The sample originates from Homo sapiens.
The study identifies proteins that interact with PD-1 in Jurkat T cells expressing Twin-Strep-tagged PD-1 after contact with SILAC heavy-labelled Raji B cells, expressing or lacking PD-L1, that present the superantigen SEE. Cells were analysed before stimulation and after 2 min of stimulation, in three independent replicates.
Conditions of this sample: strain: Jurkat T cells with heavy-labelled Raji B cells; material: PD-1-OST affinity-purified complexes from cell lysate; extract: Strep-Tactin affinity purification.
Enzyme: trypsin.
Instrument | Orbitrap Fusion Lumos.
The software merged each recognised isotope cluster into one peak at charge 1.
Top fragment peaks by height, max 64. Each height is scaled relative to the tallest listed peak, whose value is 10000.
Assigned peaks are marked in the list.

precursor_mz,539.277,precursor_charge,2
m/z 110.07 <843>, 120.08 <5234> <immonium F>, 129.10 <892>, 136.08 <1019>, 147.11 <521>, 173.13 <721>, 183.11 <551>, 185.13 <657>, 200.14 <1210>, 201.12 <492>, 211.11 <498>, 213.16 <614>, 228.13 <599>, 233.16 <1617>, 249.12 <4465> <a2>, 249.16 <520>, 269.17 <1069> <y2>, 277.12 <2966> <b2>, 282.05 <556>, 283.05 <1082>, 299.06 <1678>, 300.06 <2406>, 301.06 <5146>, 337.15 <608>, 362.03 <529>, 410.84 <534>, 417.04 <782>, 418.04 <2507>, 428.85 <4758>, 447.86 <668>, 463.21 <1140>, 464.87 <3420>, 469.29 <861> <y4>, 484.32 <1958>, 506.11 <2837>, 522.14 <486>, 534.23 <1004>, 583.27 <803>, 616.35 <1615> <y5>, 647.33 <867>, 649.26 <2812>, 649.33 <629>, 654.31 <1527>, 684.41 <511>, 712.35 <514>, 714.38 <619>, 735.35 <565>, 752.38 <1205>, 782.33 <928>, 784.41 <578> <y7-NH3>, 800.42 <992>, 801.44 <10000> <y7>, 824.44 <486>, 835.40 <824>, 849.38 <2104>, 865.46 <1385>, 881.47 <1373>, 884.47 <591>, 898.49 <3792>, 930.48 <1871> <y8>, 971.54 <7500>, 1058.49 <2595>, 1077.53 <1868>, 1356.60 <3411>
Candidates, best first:
  FEGQFSINK[+8.0142] (99%)
Theoretical neutral mass: 1076.5382 Da
Intensity explained: 26%
Backbone bonds with an ion: 5 of 8
Protein: Endoplasmic reticulum-Golgi intermediate compartment protein 1 (ERGIC1, Q969X5)
Neutral mass: 1076.539 Da
Order not shown by the fragments: G3-Q4, S6-I7, N8-K9